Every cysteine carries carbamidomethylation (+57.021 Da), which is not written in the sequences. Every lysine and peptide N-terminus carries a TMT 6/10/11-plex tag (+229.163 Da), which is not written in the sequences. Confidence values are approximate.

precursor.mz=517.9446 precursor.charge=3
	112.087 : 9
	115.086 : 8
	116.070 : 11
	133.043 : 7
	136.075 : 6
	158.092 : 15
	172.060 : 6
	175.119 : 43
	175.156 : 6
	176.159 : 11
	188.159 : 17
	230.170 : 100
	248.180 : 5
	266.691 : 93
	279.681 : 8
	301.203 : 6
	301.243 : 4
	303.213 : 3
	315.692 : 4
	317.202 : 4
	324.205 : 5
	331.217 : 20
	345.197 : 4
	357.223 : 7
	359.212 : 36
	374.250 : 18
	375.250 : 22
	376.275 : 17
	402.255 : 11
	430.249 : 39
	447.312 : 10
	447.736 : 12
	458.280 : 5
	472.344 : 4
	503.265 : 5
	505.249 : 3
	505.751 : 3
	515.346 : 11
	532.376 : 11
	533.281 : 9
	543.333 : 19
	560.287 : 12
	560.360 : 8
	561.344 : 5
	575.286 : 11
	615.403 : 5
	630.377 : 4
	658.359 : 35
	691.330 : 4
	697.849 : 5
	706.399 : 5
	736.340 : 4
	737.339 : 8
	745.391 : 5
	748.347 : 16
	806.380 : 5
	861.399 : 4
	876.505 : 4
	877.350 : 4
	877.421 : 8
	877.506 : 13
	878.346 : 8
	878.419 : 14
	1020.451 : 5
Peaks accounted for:
175.119 → y1
532.376 → y2
266.691 → y2 2+
324.205 → y3 2+
447.736 → y5 2+
505.249 → y6 2+
359.212 → b1
430.249 → b2
543.333 → b3
658.359 → b4
745.391 → b5
1020.451 → b7
158.092 → y1-NH3
630.377 → y3-NH3
315.692 → y3-NH3 2+
331.217 → a1
402.255 → a2
112.087 → immonium R-NH3
133.043 → immonium C(cam)
230.170 → cleaved tag
505.751 → y6 2+ isotope
Call: EALN(+0.98)SCN(+0.98)KR, 0.99
Calculated mass: 1550.8128 Da
Precursor mass error: -0.6 ppm
Intensity explained: 58%
Bonds covered: 8 of 8
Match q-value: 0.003
Source protein: Nucleolin (NCL, P19338)
Location: 538-546
Measured neutral mass: 1550.812 Da

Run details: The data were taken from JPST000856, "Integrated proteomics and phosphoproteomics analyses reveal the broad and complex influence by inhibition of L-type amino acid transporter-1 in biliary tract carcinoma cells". Species: Homo sapiens. The sample: strain: KKU-213; material: biliary tract cancer cells; extract: whole proteome. Protease for the digest: trypsin. Instrument = Q Exactive.